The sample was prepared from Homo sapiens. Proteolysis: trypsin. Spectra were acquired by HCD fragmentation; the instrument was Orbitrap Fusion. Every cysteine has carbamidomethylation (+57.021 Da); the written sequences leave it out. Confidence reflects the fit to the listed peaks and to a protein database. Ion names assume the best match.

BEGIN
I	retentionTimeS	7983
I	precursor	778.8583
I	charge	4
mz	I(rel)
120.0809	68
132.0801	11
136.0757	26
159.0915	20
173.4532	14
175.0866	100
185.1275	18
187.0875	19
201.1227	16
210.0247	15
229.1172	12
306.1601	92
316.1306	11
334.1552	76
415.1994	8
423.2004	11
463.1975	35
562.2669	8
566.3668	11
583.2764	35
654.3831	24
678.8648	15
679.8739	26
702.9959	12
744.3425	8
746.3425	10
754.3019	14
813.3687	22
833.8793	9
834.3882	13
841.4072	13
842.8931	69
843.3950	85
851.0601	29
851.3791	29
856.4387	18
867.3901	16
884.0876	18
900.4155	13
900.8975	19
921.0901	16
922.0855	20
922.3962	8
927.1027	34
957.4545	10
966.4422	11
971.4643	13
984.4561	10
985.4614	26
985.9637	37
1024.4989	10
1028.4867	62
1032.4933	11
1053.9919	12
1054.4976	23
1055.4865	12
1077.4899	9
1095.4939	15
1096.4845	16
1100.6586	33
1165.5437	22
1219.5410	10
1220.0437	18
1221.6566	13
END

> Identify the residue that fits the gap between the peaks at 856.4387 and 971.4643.
Measured gap 115.0256 versus residue mass 115.0269: a match to aspartate (D).

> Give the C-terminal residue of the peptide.
R, arginine.

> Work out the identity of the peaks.
ion	m/z
y1	185.1275
y5	654.3831
y7	856.4387
y8	971.4643
y9	1028.4867
y10	1165.5437
y10++	583.2764
y15++	842.8931
y16++	900.4155
y18++	985.4614
y19++	1053.9919
y19+++	702.9959
y22++	1219.5410
y22+++	813.3687
y23+++	851.0601
y24+++	884.0876
y25+++	927.1027
b2	334.1552
b3	463.1975
b4	562.2669
y15-H2O++	833.8793
y15-NH3++	834.3882
a2	306.1601
internal IS	201.1227
internal EV	229.1172
internal WE	316.1306
internal WEV	415.1994
internal HGID	423.2004
immonium F	120.0809
immonium Y	136.0757
immonium W	159.0915
y15++ isotope	843.3950
y18++ isotope	985.9637
y19++ isotope	1054.4976
y22++ isotope	1220.0437

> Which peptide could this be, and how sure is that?
FWEVISDEHGIDPTGTYHGDSDLQLDR[+10.0083]
How sure: very strong, 99%

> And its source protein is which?
Tubulin beta chain (TUBB, P07437), residues 20 to 46.

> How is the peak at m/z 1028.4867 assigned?
m/z 1028.4867, ion y9, the last 9 residues (GDSDLQLDR), charge 1+.

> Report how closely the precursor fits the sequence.
Error -1.4 ppm vs. calculated m/z 778.8594.